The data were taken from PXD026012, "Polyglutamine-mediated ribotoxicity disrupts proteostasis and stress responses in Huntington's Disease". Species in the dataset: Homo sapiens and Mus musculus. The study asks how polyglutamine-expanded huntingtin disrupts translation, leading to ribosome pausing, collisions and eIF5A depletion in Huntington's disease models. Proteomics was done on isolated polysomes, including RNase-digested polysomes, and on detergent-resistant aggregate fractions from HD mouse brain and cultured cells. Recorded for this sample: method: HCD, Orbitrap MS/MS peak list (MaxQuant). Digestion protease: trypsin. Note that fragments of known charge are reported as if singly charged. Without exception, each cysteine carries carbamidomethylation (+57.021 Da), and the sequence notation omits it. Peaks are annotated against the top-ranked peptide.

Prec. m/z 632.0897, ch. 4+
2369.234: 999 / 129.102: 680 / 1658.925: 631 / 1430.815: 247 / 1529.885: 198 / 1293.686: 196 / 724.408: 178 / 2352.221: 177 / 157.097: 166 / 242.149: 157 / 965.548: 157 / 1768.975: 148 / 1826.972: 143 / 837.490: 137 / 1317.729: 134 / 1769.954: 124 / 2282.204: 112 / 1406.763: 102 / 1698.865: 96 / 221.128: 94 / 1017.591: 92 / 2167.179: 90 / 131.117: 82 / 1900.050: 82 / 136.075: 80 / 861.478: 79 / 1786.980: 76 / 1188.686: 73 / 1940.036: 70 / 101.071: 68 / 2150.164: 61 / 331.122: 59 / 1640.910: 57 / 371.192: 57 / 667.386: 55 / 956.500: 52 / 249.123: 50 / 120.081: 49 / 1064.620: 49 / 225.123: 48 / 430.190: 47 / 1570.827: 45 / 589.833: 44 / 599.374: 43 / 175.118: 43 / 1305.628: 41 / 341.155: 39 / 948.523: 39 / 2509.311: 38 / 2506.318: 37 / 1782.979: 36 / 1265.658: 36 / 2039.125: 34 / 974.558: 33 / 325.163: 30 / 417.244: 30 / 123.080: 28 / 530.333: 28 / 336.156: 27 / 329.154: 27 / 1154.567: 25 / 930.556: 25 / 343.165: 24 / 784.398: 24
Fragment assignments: 175.118 (y1 +R) | 417.244 (y3 +LE) | 530.333 (y4 +I) | 667.386 (y5 +H) | 724.408 (y6 +G) | 837.490 (y7 +L) | 965.548 (y8 +Q) | 1064.620 (y9 +V) | 589.833 (y10 2+ +N) | 1293.686 (y11 +D) | 1406.763 (y12 +L) | 1698.865 (y14 +EY) | 1826.972 (y15 +K) | 1940.036 (y16 +L) | 2039.125 (y17 +V) | 2167.179 (y18 +Q) | 2282.204 (y19 +D) | 2369.234 (y20 +S) | 157.097 (b2 +GV) | 956.500 (b9) | 948.523 (y8-NH3) | 2150.164 (y18-NH3) | 2352.221 (y20-NH3) | 129.102 (a2) | 242.149 (internal QL) | 331.122 (internal SDQ) | 430.190 (internal VSDQ) | 101.071 (imm Q) | 136.075 (imm Y)
Best candidate: GVSDQVLKEYLDNVQLGHILER
Confidence: very high, 99%
Chemical formula: C111H181N31O36 | Monoisotopic mass: 2524.3286 Da | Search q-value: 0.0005 | Source protein: ATP-binding cassette sub-family D member 3 (Abcd3, Q91VT3) | Position in protein: 536-557 | Observed mass: 2524.330 Da | Order taken from the database: G1-V2, L20-E21